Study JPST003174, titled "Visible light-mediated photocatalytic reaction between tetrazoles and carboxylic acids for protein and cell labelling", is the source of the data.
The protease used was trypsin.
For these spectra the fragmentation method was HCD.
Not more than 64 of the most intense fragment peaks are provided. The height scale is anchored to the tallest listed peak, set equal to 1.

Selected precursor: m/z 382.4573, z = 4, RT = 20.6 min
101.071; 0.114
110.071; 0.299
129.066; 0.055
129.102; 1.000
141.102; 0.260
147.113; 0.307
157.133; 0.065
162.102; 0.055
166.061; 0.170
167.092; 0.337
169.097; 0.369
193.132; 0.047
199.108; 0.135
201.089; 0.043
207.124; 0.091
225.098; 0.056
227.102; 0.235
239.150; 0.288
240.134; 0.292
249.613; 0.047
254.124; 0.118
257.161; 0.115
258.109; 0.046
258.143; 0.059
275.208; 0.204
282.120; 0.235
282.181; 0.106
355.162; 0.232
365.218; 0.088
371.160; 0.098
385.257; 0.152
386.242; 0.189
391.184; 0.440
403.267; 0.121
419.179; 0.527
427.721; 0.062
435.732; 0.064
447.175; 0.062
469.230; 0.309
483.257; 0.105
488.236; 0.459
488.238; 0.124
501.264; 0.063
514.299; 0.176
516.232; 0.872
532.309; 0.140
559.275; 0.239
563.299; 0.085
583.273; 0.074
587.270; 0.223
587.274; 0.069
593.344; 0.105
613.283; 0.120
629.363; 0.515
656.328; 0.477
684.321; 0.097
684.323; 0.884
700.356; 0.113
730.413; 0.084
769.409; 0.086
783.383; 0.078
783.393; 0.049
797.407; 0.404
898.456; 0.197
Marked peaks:
147.113 → y1
275.208 → y2
403.267 → y3
532.309 → y4
629.363 → y5
730.413 → y6
516.232 → b4
613.283 → b5
684.321 → b6
797.407 → b7
898.456 → b8
129.102 → y1-H2O
385.257 → y3-H2O
386.242 → y3-NH3
514.299 → y4-H2O
258.143 → y4-NH3++
249.613 → b4-H2O++
488.238 → a4
656.328 → a6
769.409 → a7
282.181 → int(PAL)
355.162 → int(PEQ)
483.257 → int(PEQK)
101.071 → imm(Q)
110.071 → imm(H)
Leading candidate: [+57.0215]-PHSHPALTPEQKK
Estimated confidence: favoured